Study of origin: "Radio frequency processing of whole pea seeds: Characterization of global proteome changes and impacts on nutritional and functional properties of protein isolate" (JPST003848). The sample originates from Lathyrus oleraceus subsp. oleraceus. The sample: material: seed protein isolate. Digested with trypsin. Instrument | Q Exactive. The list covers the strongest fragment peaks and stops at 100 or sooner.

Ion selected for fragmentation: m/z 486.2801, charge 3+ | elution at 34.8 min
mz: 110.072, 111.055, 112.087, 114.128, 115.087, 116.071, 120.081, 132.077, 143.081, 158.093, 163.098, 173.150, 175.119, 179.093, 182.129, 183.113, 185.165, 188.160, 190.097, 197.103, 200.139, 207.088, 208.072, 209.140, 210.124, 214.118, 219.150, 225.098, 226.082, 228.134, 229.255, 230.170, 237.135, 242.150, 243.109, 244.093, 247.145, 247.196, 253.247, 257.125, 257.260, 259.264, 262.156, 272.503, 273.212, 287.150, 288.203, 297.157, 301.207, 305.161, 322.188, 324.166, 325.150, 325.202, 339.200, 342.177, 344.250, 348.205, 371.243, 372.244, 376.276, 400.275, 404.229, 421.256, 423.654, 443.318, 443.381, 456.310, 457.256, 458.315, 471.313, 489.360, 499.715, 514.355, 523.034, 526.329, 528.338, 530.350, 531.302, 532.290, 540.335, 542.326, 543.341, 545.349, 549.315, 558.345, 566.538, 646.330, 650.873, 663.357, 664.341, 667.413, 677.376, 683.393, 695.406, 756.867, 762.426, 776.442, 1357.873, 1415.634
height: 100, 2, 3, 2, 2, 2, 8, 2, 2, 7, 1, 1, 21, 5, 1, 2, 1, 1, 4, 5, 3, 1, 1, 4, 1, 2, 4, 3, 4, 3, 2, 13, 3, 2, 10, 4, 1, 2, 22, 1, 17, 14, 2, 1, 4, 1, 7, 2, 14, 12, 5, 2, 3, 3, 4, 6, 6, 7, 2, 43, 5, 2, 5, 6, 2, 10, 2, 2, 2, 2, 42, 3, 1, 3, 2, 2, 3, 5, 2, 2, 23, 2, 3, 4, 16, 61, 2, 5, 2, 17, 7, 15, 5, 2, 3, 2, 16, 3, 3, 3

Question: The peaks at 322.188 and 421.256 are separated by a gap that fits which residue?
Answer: The match is valine (V): gap 99.068, residue mass 99.068.

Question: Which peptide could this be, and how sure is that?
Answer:
#1 (+229.16)-AAVSHVNQVFR (0.99)

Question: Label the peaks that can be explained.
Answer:
110.072 → H immonium
558.345 → b4
372.244 → b2
471.313 → b3
540.335 → b4-H2O
175.119 → y1
663.357 → y5
762.426 → y6
549.315 → y4
667.413 → a5
301.207 → b1
230.170 → cleaved tag
305.161 → y2-NH3
243.109 → internal NQ
443.318 → a3
120.081 → F immonium
158.093 → y1-NH3
348.205 → b5^2+
344.250 → a2
421.256 → y3
342.177 → internal VNQ
322.188 → y2
197.103 → internal SH-CO
404.229 → y3-NH3
646.330 → y5-NH3
530.350 → a4
273.212 → a1
209.140 → internal HV-CO
339.200 → b5-H2O^2+
219.150 → internal VF-CO
112.087 → R-NH3 immonium
237.135 → internal HV
200.139 → internal QV-CO
228.134 → internal QV
225.098 → internal SH
695.406 → b5
532.290 → y4-NH3
531.302 → y4-H2O
324.166 → internal VSH
214.118 → internal VN
247.145 → internal VF
207.088 → internal SH-H2O